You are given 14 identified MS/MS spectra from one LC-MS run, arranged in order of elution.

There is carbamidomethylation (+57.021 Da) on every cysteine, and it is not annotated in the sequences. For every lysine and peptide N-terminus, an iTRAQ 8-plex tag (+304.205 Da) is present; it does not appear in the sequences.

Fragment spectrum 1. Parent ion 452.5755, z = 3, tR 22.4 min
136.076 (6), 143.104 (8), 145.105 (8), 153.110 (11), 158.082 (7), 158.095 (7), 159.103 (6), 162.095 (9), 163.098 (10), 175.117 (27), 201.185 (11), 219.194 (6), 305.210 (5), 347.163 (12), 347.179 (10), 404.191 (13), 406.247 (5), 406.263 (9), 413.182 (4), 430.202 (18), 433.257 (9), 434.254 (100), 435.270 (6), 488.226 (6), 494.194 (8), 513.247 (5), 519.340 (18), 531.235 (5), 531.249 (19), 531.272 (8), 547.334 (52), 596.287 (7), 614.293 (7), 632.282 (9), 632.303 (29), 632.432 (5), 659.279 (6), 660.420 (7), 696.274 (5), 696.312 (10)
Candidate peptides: {"ELLTTM(+15.99)GDR": 0.99}
Share of listed intensity explained: 56%
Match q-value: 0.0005
Residues whose order the peaks leave open: G7-D8
Ion assignments: 158.095 -> y1-NH3; 175.117 -> y1; 305.210 -> cleaved tag; 347.163 -> y3; 406.263 -> a1; 430.202 -> y4-CH4SO; 434.254 -> b1; 494.194 -> y4; 519.340 -> a2; 531.249 -> y5-CH4SO; 547.334 -> b2; 632.432 -> a3; 660.420 -> b3

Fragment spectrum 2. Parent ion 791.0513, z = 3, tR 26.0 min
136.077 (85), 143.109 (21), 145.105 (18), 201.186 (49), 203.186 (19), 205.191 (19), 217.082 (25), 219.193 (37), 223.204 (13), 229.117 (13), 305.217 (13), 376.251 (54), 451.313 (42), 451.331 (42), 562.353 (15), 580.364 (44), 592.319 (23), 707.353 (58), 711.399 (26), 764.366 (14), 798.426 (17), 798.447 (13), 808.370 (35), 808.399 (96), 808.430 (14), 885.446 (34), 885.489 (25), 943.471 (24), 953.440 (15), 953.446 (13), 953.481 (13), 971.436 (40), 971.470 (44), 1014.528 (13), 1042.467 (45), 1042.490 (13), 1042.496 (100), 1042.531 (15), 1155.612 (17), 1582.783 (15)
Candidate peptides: {"ASEDTYALDSESSMEK": 0.99}
Share of listed intensity explained: 56%
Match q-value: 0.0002
Residues whose order the peaks leave open: S2-E3, L8-S10, E11-S12
Ion assignments: 136.077 -> immonium Y; 217.082 -> int. SE; 229.117 -> int. LD; 376.251 -> b1; 451.313 -> y1; 562.353 -> y2-H2O; 580.364 -> y2; 592.319 -> b3; 707.353 -> b4; 711.399 -> y3; 798.426 -> y4; 808.399 -> b5; 943.471 -> a6; 953.446 -> b6-H2O; 971.470 -> b6; 1014.528 -> y6; 1042.496 -> b7

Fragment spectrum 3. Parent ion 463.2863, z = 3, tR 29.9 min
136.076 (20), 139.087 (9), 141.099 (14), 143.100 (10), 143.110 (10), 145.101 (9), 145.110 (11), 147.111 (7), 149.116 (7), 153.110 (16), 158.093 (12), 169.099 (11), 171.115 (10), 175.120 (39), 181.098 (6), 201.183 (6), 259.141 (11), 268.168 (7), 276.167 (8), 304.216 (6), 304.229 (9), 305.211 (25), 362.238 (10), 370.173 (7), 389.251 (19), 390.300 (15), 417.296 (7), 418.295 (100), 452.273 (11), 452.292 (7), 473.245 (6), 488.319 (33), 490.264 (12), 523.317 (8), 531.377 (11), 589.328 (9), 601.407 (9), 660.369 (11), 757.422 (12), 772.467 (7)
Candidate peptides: {"IPTGNIVITR": 0.90}
Share of listed intensity explained: 51%
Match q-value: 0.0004
Residues whose order the peaks leave open: P2-T3, G4-N5
Ion assignments: 158.093 -> y1-NH3; 175.120 -> y1; 259.141 -> y2-NH3; 276.167 -> y2; 305.211 -> cleaved tag; 370.173 -> int. PTGN; 389.251 -> y3; 390.300 -> a1; 418.295 -> b1; 488.319 -> y4; 601.407 -> y5; 772.467 -> y7

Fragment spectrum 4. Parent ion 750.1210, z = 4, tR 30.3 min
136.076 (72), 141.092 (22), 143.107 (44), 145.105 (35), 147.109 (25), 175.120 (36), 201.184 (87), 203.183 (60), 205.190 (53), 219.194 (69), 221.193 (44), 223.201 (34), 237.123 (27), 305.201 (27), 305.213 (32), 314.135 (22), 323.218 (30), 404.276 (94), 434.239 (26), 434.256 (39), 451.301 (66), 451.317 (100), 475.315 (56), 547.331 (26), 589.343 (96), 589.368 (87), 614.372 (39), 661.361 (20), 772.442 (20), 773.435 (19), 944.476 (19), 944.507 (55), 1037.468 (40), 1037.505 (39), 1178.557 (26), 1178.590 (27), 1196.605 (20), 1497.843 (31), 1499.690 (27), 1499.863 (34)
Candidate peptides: {"VANPSGNLTETYVQDCGDGTYK": 0.90}
Share of listed intensity explained: 33%
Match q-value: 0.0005
Residues whose order the peaks leave open: P4-S5, G6-N7, L8-C16, G17-D18, G19-T20
Ion assignments: 136.076 -> immonium Y; 404.276 -> b1; 451.317 -> y1; 475.315 -> b2; 589.368 -> b3; 614.372 -> y2; 772.442 -> y4; 773.435 -> b5; 944.476 -> y6; 944.507 -> b7

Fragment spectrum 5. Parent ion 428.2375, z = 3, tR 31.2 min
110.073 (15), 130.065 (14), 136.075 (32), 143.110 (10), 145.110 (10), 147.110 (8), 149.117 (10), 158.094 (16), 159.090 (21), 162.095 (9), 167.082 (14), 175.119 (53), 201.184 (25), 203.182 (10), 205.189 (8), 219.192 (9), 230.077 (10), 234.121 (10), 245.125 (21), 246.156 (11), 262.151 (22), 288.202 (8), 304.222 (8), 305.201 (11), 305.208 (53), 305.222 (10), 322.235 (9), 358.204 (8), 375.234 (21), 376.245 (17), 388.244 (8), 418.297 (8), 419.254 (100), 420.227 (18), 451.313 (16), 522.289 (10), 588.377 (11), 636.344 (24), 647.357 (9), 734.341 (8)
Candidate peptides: {"NIDNFLSR": 0.99}
Share of listed intensity explained: 42%
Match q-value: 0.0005
Residues whose order the peaks leave open: I2-D3, N4-F5
Ion assignments: 158.094 -> y1-NH3; 175.119 -> y1; 230.077 -> int. DN; 245.125 -> y2-NH3; 262.151 -> y2; 358.204 -> y3-NH3; 375.234 -> y3; 419.254 -> b1; 636.344 -> y5; 647.357 -> b3; 734.341 -> y6-NH3

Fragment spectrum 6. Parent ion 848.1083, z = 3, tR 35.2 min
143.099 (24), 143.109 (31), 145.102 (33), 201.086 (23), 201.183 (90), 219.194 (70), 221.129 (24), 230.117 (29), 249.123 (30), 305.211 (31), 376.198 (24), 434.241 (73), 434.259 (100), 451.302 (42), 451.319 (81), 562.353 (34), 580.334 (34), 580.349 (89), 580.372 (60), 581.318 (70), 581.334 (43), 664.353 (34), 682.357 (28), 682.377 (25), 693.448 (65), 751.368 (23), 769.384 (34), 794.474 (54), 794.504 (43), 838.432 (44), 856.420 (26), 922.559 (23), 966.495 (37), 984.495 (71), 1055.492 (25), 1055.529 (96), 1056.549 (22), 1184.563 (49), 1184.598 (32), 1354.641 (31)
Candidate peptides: {"EFTSSQAESTFTQTIEK": 0.99}
Share of listed intensity explained: 57%
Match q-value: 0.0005
Residues whose order the peaks leave open: S9-T12
Ion assignments: 201.086 -> int. AE; 221.129 -> int. FT-CO; 230.117 -> int. TQ; 249.123 -> int. FT; 305.211 -> cleaved tag; 434.259 -> b1; 451.319 -> y1; 562.353 -> y2-H2O; 580.372 -> y2; 581.318 -> b2; 664.353 -> b3-H2O; 682.377 -> b3; 693.448 -> y3; 794.504 -> y4; 838.432 -> b5-H2O; 856.420 -> b5; 922.559 -> y5; 966.495 -> b6-H2O; 984.495 -> b6; 1055.529 -> b7; 1184.563 -> b8; 1354.641 -> b10-H2O

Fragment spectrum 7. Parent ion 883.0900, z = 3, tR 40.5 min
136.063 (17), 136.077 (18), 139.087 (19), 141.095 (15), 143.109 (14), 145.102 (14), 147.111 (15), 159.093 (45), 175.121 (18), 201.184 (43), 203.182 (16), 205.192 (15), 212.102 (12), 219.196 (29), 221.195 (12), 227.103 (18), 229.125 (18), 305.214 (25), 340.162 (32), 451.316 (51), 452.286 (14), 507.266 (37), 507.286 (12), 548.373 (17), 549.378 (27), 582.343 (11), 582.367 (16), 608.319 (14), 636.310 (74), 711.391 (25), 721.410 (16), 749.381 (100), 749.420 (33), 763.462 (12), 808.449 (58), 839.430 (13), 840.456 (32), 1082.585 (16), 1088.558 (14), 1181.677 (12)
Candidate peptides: {"SDELPNQMSMTDWPEMK": 0.90}
Share of listed intensity explained: 47%
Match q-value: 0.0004
Residues whose order the peaks leave open: S1-D2, P5-Q7, M8-W13
Ion assignments: 159.093 -> immonium W; 340.162 -> int. PNQ; 451.316 -> y1; 507.266 -> b2; 582.367 -> y2; 608.319 -> a3; 636.310 -> b3; 711.391 -> y3; 749.381 -> b4; 808.449 -> y4; 1088.558 -> b7

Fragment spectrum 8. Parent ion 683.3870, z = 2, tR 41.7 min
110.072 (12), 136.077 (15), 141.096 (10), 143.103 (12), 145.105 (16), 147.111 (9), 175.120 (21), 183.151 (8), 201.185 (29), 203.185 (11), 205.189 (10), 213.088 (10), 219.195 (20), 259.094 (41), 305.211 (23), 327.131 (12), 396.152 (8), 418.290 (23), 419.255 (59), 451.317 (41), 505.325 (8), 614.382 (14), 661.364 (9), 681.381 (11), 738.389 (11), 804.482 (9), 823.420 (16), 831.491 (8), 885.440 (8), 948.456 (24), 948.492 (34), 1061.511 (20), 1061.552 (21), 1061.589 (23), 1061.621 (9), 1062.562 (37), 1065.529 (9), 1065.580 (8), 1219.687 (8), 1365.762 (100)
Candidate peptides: {"ISAELEMLR": 0.90}
Share of listed intensity explained: 28%
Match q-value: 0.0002
Residues whose order the peaks leave open: A3-E4, L5-L8
Ion assignments: 175.120 -> y1; 305.211 -> cleaved tag; 418.290 -> b1; 505.325 -> b2; 661.364 -> y5; 948.492 -> y8; 1365.762 -> parent

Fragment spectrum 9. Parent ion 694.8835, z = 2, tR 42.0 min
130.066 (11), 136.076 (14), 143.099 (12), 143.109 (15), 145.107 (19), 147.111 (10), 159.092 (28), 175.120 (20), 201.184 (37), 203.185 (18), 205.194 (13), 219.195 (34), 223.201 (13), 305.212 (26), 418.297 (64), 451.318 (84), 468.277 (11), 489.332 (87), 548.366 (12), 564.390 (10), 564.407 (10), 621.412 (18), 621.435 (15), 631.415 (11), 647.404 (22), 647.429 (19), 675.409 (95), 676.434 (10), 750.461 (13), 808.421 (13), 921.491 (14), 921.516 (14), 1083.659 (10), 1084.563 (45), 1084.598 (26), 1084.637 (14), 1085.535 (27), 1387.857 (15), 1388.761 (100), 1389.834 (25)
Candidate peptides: {"YLQAVGMFR": 0.90}
Share of listed intensity explained: 19%
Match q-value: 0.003
Residues whose order the peaks leave open: Q3-F8
Ion assignments: 136.076 -> immonium Y; 175.120 -> y1; 305.212 -> cleaved tag; 468.277 -> b1; 808.421 -> y7; 921.491 -> y8; 1388.761 -> parent

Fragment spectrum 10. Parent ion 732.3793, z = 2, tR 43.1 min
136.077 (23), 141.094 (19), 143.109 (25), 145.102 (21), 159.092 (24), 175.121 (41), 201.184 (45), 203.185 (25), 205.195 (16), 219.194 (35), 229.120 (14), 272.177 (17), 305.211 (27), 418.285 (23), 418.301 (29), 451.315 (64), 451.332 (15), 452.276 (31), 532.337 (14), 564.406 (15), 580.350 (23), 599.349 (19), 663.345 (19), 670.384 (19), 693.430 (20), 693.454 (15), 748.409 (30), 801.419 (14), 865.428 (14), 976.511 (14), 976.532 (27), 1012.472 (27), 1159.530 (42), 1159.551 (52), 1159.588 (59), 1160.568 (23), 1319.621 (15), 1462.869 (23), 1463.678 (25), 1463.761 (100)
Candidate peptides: {"FFAMPYVER": 0.90}
Share of listed intensity explained: 30%
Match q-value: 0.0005
Residues whose order the peaks leave open: P5-E8
Ion assignments: 136.077 -> immonium Y; 175.121 -> y1; 305.211 -> cleaved tag; 452.276 -> b1; 599.349 -> b2; 663.345 -> y5; 670.384 -> b3; 801.419 -> b4; 865.428 -> y7; 1012.472 -> y8; 1463.761 -> parent

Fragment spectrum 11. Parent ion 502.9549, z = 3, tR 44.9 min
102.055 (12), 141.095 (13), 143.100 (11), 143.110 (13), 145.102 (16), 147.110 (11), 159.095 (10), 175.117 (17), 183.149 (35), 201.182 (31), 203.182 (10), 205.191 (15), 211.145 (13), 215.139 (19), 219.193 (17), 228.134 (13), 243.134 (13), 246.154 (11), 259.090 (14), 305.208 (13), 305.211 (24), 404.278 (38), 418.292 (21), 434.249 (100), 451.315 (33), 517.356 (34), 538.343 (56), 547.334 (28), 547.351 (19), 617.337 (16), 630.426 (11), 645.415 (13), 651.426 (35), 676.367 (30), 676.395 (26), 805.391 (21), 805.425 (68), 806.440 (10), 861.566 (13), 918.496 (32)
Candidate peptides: {"VLLMELEEAR": 0.90}
Share of listed intensity explained: 15%
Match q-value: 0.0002
Residues whose order the peaks leave open: L3-E8
Ion assignments: 102.055 -> immonium E; 175.117 -> y1; 246.154 -> y2; 305.211 -> cleaved tag; 404.278 -> b1; 517.356 -> b2

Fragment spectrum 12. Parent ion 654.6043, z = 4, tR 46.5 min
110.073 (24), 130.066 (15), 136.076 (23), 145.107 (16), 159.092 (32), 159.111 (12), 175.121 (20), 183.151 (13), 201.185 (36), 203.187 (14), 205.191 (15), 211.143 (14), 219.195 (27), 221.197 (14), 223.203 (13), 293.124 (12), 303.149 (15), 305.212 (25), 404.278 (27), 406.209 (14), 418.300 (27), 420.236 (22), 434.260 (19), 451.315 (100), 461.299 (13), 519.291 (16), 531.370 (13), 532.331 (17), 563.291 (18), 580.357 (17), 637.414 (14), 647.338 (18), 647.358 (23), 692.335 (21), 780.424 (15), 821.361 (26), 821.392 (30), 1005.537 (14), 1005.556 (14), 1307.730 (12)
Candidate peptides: {"EEEEFNTGPLSVLTQSVK": 0.90}
Share of listed intensity explained: 27%
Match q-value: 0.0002
Residues whose order the peaks leave open: F5-Q15, S16-V17
Ion assignments: 305.212 -> cleaved tag; 434.260 -> b1; 451.315 -> y1; 563.291 -> b2; 637.414 -> y3; 692.335 -> b3; 821.392 -> b4

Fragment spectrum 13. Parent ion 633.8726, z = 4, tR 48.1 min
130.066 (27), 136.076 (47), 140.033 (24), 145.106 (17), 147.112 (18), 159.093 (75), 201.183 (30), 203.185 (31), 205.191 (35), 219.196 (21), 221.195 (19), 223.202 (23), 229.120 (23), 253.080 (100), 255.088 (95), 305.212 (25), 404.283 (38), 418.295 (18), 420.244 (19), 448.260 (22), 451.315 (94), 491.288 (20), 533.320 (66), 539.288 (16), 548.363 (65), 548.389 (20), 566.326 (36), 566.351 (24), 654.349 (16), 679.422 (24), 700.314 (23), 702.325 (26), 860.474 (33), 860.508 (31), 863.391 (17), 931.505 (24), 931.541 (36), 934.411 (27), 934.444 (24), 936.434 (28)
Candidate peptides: {"VEVLDAIPTSGLTVADVPK": 0.90}
Share of listed intensity explained: 26%
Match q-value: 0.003
Residues whose order the peaks leave open: V3-D5, I7-V17
Ion assignments: 305.212 -> cleaved tag; 404.283 -> b1; 451.315 -> y1; 533.320 -> b2; 548.363 -> y2; 860.508 -> b5; 931.541 -> b6

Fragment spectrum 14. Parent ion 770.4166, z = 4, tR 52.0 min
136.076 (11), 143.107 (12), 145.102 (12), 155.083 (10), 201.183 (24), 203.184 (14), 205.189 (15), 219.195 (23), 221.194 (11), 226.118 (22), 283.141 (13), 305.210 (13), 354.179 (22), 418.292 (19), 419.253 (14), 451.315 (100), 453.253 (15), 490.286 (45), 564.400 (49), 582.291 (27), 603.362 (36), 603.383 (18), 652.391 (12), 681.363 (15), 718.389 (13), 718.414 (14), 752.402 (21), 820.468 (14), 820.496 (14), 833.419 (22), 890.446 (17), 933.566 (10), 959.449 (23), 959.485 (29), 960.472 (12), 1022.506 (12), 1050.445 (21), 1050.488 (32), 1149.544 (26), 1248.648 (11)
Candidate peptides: {"NAIDDGCVVPGAGAVEVAMAEALIK": 0.90}
Share of listed intensity explained: 46%
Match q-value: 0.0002
Residues whose order the peaks leave open: V9-L23
Ion assignments: 226.118 -> int. PGA; 283.141 -> int. PGAG; 305.210 -> cleaved tag; 419.253 -> b1; 451.315 -> y1; 490.286 -> b2; 564.400 -> y2; 603.383 -> b3; 718.414 -> b4; 833.419 -> b5; 890.446 -> b6; 1050.488 -> b7; 1149.544 -> b8

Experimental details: Derived from Felis catus. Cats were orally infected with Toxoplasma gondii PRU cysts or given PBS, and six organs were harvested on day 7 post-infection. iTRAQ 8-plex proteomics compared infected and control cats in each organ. Sample details: time: 7 days post-infection. The digesting enzyme was trypsin. Acquired on TripleTOF 5600.